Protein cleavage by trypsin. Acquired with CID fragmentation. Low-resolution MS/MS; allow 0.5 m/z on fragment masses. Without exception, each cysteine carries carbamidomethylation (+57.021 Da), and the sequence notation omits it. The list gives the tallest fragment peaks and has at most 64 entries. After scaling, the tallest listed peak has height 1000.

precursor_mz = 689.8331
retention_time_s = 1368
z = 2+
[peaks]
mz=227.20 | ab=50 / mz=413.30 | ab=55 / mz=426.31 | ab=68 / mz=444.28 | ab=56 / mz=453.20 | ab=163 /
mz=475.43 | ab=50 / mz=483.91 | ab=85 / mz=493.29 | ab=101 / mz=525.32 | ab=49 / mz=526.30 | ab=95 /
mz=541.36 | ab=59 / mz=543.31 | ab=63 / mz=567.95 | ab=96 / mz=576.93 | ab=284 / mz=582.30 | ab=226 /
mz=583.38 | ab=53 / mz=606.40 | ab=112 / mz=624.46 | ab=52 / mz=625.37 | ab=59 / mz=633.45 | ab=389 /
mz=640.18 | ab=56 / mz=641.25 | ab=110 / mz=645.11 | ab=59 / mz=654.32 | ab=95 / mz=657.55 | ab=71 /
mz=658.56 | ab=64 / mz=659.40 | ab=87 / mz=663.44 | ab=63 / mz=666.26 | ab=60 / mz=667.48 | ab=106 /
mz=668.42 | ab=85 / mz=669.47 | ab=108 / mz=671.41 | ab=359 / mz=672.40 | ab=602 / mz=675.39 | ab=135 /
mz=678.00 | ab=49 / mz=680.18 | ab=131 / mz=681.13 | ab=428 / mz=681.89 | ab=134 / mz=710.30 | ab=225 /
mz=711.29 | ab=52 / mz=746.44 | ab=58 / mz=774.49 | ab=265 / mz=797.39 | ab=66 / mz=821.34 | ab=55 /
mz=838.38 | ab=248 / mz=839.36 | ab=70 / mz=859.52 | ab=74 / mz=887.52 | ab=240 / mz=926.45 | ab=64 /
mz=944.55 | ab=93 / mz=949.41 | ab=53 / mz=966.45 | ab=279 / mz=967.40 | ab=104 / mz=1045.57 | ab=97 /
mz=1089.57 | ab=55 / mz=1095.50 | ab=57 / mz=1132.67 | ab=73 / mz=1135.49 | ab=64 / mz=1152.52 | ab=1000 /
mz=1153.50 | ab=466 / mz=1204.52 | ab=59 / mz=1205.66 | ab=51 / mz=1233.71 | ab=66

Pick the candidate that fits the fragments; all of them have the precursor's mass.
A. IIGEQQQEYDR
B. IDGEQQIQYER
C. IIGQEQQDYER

A
Matched b and y ions stand at 18 for A, 4 for B and 14 for C.

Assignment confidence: very high
Identified fragments: 453.20 y3 +YDR; 582.30 y4 +E; 710.30 y5 +Q; 838.38 y6 +Q; 966.45 y7 +Q; 483.91 y7++; 1095.50 y8 +E; 1152.52 y9 +G; 576.93 y9++; 633.45 y10++ +I; 227.20 b2 +II; 413.30 b4 +GE; 541.36 b5 +Q; 669.47 b6 +Q; 797.39 b7 +Q; 926.45 b8 +E; 1089.57 b9 +Y; 1204.52 b10 +D; 821.34 y6-NH3; 949.41 y7-NH3; 1135.49 y9-NH3; 567.95 y9-H2O++; 681.13 prec-H2O++; 583.38 y4 iso1; 711.29 y5 iso1; 839.36 y6 iso1; 967.40 y7 iso1; 1153.50 y9 iso1; 1205.66 b10 iso1